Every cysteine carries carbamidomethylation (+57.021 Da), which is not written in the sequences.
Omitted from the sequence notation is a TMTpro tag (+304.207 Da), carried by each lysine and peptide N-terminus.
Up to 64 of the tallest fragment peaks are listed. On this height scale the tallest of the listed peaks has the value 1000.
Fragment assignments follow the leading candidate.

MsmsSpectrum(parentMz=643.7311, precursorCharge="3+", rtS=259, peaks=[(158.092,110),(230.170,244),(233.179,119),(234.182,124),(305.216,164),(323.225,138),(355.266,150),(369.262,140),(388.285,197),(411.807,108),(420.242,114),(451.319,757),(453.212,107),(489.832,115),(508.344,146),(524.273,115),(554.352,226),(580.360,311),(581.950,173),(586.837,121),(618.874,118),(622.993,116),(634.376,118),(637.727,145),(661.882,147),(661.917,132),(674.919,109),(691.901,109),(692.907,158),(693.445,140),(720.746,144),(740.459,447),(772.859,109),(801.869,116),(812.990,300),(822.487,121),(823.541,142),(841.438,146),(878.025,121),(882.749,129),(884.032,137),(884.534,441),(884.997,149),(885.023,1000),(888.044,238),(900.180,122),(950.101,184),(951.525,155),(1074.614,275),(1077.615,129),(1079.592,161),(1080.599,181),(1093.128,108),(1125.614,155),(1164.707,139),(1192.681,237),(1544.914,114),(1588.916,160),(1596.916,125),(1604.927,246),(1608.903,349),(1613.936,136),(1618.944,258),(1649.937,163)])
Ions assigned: 305.216 -> cleaved tag | 369.262 -> b1++ | 451.319 -> y1+ | 489.832 -> b3++ | 554.352 -> b4++ | 580.360 -> y2+ | 618.874 -> b5++ | 637.727 -> parent-H2O+++ | 693.445 -> y3+ | 822.487 -> y4+ | 951.525 -> y5+ | 1079.592 -> y6+ | 1080.599 -> y6+ isotope | 1192.681 -> y7+
Candidate: KLQEEIEK - more likely than not; or KIQEELEK - less likely; or KIQEEIEK - less likely
Measured neutral mass: 1928.171 Da

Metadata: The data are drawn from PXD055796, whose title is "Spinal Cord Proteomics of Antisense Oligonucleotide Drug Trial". Taxonomy: Homo sapiens. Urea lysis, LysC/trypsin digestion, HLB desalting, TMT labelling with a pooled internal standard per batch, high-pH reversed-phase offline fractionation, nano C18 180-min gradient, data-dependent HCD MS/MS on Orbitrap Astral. Sample conditions: run type: fraction series; material: spinal cord tissue; extract: high-pH reversed-phase peptide fraction; fraction: 87. The digest was prepared with trypsin. The peptide ions were fragmented by HCD; the mass spectrometer was Orbitrap Astral.